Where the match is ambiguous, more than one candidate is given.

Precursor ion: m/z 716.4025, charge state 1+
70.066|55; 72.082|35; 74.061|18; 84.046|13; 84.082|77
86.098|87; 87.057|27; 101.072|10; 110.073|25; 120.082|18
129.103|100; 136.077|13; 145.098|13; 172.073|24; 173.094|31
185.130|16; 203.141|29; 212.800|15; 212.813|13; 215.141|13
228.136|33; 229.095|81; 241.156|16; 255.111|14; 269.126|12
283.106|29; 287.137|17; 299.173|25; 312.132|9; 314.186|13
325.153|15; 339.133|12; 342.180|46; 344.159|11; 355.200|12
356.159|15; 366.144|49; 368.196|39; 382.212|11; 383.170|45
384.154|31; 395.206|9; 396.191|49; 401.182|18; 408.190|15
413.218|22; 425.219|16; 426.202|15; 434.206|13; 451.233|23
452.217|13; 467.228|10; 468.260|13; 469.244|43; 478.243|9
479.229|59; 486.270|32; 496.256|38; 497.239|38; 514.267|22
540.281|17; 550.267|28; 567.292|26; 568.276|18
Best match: TANGGLAL (0.99)
Elemental formula: C30H53N9O11
Intensity explained: 41%
Cleavages seen: 5 of 7
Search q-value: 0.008
Organism: Homo sapiens
Precursor neutral mass: 715.395 Da
Residues the ladder does not order: T1-A2, A7-L8
Fragment ions:
70.066|55 (?); 72.082|35 (?); 74.061|18 (a1); 84.046|13 (?); 84.082|77 (?)
86.098|87 (immonium L/I); 87.057|27 (immonium N); 101.072|10 (?); 110.073|25 (?); 120.082|18 (?)
129.103|100 (?); 136.077|13 (?); 145.098|13 (a2); 172.073|24 (?); 173.094|31 (b2)
185.130|16 (y2-H2O); 203.141|29 (y2); 212.800|15 (?); 212.813|13 (?); 215.141|13 (?)
228.136|33 (GGL internal); 229.095|81 (NGG internal); 241.156|16 (?); 255.111|14 (?); 269.126|12 (?)
283.106|29 (?); 287.137|17 (b3); 299.173|25 (GGLA internal); 312.132|9 (?); 314.186|13 (?)
325.153|15 (?); 339.133|12 (?); 342.180|46 (NGGL internal); 344.159|11 (b4); 355.200|12 (?)
356.159|15 (?); 366.144|49 (?); 368.196|39 (?); 382.212|11 (?); 383.170|45 (b5-H2O)
384.154|31 (b5-NH3); 395.206|9 (?); 396.191|49 (?); 401.182|18 (b5); 408.190|15 (?)
413.218|22 (?); 425.219|16 (?); 426.202|15 (?); 434.206|13 (?); 451.233|23 (?)
452.217|13 (?); 467.228|10 (?); 468.260|13 (?); 469.244|43 (?); 478.243|9 (?)
479.229|59 (?); 486.270|32 (a6); 496.256|38 (b6-H2O); 497.239|38 (b6-NH3); 514.267|22 (b6)
540.281|17 (?); 550.267|28 (?); 567.292|26 (b7-H2O); 568.276|18 (b7-NH3)

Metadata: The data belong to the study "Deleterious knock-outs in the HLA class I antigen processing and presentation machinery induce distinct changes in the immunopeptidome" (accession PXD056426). Sampled organism(s): Homo sapiens. Recorded for this sample: strain: HAP1; material: cultured cells; extract: HLA class I immunopeptides (W6/32 immunoprecipitation). Peptides analyzed as is, no protease digest. Instrument = Q Exactive HF; fragmentation = HCD.